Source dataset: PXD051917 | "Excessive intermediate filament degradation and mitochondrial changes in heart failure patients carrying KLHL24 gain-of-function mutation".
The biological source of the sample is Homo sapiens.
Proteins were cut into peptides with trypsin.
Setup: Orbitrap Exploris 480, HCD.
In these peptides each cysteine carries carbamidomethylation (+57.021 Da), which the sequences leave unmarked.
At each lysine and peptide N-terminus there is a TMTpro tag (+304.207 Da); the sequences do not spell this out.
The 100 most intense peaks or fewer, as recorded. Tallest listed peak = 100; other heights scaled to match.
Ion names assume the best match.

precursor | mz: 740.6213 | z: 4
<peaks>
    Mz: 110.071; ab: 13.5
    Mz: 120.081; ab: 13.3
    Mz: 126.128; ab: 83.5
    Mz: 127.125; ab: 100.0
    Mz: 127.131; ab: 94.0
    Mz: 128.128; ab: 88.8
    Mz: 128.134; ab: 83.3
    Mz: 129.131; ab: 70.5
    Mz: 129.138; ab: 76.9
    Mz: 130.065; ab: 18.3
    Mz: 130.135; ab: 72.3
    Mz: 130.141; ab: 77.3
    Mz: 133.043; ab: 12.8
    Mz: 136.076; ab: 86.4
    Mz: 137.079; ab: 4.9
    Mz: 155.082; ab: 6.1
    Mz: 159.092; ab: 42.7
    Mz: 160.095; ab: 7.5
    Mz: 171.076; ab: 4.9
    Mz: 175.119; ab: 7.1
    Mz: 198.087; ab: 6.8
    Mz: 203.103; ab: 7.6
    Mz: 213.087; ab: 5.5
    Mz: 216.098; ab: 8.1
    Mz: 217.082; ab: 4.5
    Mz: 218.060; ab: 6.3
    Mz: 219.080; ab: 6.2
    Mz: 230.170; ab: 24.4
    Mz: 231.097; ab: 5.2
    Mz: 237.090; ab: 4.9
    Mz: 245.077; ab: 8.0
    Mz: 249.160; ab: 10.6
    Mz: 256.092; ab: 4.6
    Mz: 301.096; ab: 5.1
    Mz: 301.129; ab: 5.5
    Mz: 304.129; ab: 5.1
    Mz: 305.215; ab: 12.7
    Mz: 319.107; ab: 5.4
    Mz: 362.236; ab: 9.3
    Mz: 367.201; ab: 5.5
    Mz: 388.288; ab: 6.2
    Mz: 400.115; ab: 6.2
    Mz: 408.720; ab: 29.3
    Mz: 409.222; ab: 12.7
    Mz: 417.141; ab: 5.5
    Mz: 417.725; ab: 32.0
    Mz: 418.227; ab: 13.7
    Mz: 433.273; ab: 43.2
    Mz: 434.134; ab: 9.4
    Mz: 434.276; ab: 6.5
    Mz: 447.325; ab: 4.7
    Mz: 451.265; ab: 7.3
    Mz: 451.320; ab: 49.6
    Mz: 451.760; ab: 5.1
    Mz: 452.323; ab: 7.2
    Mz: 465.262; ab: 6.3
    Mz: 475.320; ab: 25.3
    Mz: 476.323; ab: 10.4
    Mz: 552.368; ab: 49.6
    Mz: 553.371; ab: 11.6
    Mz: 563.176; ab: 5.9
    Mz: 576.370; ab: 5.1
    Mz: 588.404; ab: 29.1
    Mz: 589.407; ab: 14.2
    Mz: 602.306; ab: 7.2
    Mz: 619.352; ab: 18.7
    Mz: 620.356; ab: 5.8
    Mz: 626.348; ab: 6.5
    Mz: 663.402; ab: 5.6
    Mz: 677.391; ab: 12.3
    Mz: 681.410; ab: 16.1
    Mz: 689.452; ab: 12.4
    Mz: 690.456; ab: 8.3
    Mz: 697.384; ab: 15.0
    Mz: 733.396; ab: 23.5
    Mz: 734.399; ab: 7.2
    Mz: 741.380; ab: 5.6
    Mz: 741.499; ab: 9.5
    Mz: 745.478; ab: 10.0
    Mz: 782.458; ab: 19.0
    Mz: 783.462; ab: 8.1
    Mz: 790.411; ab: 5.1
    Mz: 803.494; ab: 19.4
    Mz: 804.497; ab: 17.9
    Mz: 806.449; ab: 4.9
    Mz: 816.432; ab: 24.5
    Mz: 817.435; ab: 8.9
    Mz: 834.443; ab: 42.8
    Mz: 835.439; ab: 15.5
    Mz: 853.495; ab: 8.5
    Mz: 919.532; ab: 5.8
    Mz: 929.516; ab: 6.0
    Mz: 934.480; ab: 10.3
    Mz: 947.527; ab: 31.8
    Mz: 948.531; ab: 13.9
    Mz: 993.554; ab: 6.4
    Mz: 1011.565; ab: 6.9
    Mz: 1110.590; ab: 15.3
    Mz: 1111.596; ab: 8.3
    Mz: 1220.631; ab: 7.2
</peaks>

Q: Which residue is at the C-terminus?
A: Lysine (K).

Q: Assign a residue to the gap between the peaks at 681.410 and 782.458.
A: A gap of 101.048 fits threonine (T), residue mass 101.048.

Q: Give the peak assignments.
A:
mz,ion
126.13,tag reporter
127.13,tag reporter
127.13,tag reporter
128.13,tag reporter
128.13,tag reporter
129.13,tag reporter
129.14,tag reporter
130.14,tag reporter
130.14,tag reporter
133.04,Imm-C(cam)
136.08,Imm-Y
137.08,Imm-Y isotope
159.09,Imm-W
160.10,Imm-W isotope
198.09,NT-H2O internal
203.10,TE-CO internal
213.09,TE-H2O internal
216.10,NT internal
217.08,TD internal
218.06,CG internal
231.10,TE internal
245.08,DE internal
301.10,CGT-H2O internal
301.13,WN internal
305.22,tag ion
319.11,CGT internal
433.27,b1+
434.13,CGTD internal
434.28,b1+ isotope
451.32,y1+
452.32,y1+ isotope
552.37,y2+
553.37,y2+ isotope
619.35,b2+
620.36,b2+ isotope
663.40,y3-H2O+
681.41,y3+
733.40,b3+
734.40,b3+ isotope
782.46,y4+
783.46,y4+ isotope
806.45,a4+
816.43,b4-H2O+
817.44,b4-H2O+ isotope
834.44,b4+
835.44,b4+ isotope
853.50,y5+
919.53,a5+
929.52,b5-H2O+
947.53,b5+
948.53,b5+ isotope
993.55,y7-H2O+
1011.57,y7+
1110.59,b6+
1111.60,b6+ isotope

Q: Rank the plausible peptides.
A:
1. QWNTLYLCGTDEYGTATETK | 0.99

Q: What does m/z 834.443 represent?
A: The peak at m/z 834.443 belongs to b4+, i.e. the first 4 residues (QWNT), charge 1+.

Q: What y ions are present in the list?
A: y1, y2, y3, y4, y5 and y7.